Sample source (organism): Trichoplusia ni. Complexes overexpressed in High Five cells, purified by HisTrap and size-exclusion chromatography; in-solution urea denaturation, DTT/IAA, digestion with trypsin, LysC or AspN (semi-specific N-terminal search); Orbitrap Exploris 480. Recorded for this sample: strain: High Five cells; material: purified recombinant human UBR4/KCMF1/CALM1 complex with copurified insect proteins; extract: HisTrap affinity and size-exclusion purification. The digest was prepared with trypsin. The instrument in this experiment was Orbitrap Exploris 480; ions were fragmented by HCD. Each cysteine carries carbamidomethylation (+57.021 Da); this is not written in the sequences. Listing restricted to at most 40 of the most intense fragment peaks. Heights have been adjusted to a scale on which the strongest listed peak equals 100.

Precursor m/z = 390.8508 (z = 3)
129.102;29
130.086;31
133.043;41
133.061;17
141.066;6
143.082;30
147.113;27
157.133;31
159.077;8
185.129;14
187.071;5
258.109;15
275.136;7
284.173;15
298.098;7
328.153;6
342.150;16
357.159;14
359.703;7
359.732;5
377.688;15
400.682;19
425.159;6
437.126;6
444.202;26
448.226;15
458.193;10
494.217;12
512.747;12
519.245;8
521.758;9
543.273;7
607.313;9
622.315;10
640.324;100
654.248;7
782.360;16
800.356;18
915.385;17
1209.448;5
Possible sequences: {"IAADCPVCHK": "high"}
Modifications: only the fixed ones | Elemental formula: C48H79N15O15S2 | Theoretical neutral mass: 1169.5321 Da | Intensity explained: 72% | Cleavages seen: 8 of 9 | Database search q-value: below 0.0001 | Organism: Trichoplusia ni | Neutral mass: 1169.531 Da
Explained peaks:
129.102	y1-H2O
130.086	y1-NH3
133.043	immonium C(cam)
143.082	internal AA
147.113	y1
157.133	a2
159.077	internal AD-CO
185.129	b2
187.071	internal AD
258.109	internal AAD
284.173	y2
298.098	internal CH
357.159	internal CPV
400.682	y6^2
444.202	y3
458.193	y7^2
494.217	internal PVCH
543.273	y4
640.324	y5
800.356	y6
915.385	y7